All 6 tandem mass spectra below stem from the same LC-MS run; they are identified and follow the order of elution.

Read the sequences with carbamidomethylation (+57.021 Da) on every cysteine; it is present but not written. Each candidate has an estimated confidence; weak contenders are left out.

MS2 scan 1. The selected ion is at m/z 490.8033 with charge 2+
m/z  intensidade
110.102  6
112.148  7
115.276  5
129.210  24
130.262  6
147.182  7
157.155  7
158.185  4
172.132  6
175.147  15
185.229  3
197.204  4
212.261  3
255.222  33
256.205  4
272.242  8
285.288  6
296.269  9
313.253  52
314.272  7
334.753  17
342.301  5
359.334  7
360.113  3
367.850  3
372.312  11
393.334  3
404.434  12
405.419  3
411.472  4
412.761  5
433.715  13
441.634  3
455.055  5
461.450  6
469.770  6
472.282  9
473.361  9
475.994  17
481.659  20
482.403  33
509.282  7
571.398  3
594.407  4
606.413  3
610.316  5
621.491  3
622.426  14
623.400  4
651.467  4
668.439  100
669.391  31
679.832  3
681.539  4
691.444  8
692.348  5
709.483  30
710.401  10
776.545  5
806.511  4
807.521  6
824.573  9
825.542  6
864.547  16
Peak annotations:
472.282  y4
412.761  y7++ +RPV
806.511  y7-H2O
First choice: VGRPVLSPR, probability 90%

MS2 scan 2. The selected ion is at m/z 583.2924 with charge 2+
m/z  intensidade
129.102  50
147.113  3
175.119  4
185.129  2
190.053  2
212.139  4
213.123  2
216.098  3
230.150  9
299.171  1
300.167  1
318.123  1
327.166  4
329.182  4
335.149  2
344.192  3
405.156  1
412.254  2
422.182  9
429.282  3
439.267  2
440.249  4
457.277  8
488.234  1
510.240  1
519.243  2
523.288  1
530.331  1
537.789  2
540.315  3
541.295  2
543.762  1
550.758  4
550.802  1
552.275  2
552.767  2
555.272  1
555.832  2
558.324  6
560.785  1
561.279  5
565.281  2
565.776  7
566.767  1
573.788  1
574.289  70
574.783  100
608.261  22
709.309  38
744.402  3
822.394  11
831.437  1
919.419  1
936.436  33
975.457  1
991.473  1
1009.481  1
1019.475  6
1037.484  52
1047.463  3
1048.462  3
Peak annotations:
175.119  y1 +R
335.149  y2 +C
422.182  y3 +S
608.261  y4 +W
709.309  y5 +T
822.394  y6 +L
936.436  y7 +N
1037.484  y8 +T
519.243  y8++
230.150  b2 +KT
344.192  b3 +N
457.277  b4 +L
558.324  b5 +T
744.402  b6 +W
831.437  b7 +S
991.473  b8 +C
318.123  y2-NH3
405.156  y3-NH3
1019.475  y8-H2O
510.240  y8-H2O++
212.139  b2-H2O
213.123  b2-NH3
327.166  b3-NH3
439.267  b4-H2O
440.249  b4-NH3
540.315  b5-H2O
541.295  b5-NH3
429.282  a4
530.331  a5
574.289  parent-H2O++
574.783  parent-NH3++
216.098  internal TN
329.182  internal TNL
First choice: KTNLTWSCR, probability 99%

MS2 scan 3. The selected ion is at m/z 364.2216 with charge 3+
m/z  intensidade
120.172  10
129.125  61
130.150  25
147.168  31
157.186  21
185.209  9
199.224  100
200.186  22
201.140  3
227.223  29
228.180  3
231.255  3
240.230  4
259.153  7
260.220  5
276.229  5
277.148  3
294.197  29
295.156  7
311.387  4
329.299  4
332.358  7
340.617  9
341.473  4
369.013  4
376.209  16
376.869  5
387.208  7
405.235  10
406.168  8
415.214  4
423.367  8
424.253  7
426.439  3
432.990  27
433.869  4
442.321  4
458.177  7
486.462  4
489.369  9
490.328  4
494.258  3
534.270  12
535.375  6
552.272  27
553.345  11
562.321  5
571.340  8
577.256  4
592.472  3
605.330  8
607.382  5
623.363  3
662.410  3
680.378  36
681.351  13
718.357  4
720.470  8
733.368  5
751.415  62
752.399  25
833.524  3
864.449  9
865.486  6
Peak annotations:
552.272  y4
376.209  y6++ +AK
First choice: LLLAKEEFK, probability 85%

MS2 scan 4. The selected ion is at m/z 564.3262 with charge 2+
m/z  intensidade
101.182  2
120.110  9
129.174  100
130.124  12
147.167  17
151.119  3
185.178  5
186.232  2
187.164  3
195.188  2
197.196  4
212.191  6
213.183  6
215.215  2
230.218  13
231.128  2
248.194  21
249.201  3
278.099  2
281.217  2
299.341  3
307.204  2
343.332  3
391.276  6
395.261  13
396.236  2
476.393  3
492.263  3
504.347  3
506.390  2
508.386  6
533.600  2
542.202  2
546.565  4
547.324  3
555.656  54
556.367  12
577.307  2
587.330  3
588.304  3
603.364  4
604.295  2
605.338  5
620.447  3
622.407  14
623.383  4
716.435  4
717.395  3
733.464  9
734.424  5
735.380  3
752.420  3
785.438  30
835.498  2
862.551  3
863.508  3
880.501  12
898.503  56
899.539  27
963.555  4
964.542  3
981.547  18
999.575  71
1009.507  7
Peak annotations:
898.503  y7
880.501  b7
981.547  b8 +T
605.338  y5-NH3
First choice: KTLYNLFTK, probability 85%

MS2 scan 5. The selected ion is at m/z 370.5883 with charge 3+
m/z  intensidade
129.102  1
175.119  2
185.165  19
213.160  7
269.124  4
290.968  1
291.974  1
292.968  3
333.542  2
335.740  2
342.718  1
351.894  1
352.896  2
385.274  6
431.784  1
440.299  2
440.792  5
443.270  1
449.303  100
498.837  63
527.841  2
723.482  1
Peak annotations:
175.119  y1 +R
335.740  y5++
385.274  y6++ +V
449.303  y7++ +Q
498.837  y8++ +V
213.160  b2 +IV
440.792  y7-NH3++
185.165  a2
First choice: IVQVLRLLR, probability 99%

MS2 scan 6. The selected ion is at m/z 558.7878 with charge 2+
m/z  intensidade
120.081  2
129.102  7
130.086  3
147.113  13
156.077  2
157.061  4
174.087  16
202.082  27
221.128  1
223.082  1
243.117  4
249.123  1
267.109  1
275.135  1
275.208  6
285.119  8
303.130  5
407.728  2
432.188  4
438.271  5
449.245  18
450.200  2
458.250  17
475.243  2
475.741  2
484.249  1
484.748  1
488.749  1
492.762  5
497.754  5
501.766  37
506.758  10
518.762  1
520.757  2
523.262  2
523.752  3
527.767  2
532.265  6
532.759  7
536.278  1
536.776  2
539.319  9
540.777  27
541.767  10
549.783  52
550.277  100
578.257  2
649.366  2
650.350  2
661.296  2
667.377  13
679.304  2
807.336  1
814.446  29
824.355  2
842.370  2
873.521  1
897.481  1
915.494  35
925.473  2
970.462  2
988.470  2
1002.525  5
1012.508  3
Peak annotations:
147.113  y1 +K
275.208  y2 +K
438.271  y3 +Y
539.319  y4 +T
667.377  y5 +Q
814.446  y6 +F
407.728  y6++
915.494  y7 +T
458.250  y7++
1002.525  y8 +S
501.766  y8++
202.082  b2 +NS
303.130  b3 +T
450.200  b4 +F
578.257  b5 +Q
679.304  b6 +T
842.370  b7 +Y
970.462  b8 +K
129.102  y1-H2O
130.086  y1-NH3
649.366  y5-H2O
650.350  y5-NH3
897.481  y7-H2O
449.245  y7-H2O++
492.762  y8-H2O++
285.119  b3-H2O
432.188  b4-H2O
661.296  b6-H2O
824.355  b7-H2O
174.087  a2
275.135  a3
549.783  parent-H2O++
550.277  parent-NH3++
221.128  internal TF-CO
249.123  internal TF
120.081  F immonium
First choice: NSTFQTYKK, probability 99%

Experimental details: Conditions of this sample: run type: standard. Method used for fragmentation: HCD. The peptides are synthetic standards.